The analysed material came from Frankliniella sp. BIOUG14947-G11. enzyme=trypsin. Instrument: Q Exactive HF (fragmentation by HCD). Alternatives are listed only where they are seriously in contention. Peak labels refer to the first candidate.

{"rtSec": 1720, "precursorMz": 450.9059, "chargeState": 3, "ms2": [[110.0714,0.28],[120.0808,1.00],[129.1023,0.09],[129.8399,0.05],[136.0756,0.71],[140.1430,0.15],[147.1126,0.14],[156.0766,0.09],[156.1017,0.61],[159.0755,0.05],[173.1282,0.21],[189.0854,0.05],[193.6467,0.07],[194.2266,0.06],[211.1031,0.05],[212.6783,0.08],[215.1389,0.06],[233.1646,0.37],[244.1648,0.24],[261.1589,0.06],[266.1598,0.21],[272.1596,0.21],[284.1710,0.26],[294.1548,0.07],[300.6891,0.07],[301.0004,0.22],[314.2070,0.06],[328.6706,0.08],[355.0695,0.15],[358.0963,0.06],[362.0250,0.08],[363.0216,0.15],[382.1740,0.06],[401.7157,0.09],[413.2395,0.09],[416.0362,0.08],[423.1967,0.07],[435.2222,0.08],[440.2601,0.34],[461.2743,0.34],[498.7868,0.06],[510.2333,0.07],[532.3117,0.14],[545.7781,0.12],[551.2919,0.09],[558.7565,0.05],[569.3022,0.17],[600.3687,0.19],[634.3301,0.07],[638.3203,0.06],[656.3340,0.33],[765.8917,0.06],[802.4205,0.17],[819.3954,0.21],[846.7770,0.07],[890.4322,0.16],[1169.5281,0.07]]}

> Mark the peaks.
110.07 immonium H | 120.08 immonium F | 129.10 y1-H2O+ | 136.08 immonium Y | 147.11 y1+ | 233.16 a2+ | 244.16 internal K(lac)A-CO | 261.16 b2+ | 266.16 y2-H2O+ | 272.16 internal K(lac)A | 284.17 y2+ | 294.15 internal GVH | 314.21 internal LK(lac) | 328.67 y6++ | 423.20 internal EGVH | 435.22 internal K(lac)AY | 440.26 y4+ | 461.27 b3+ | 532.31 b4+ | 545.78 y9++ | 551.29 y5-H2O+ | 569.30 y5+ | 638.32 y6-H2O+ | 656.33 y6+ | 819.40 y7+ | 890.43 y8+

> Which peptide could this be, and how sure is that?
FLK(lac)AYSEGVHK (0.90)

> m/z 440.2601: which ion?
You are looking at y4+ at m/z 440.2601, which corresponds to the last 4 residues (GVHK), charge 1+.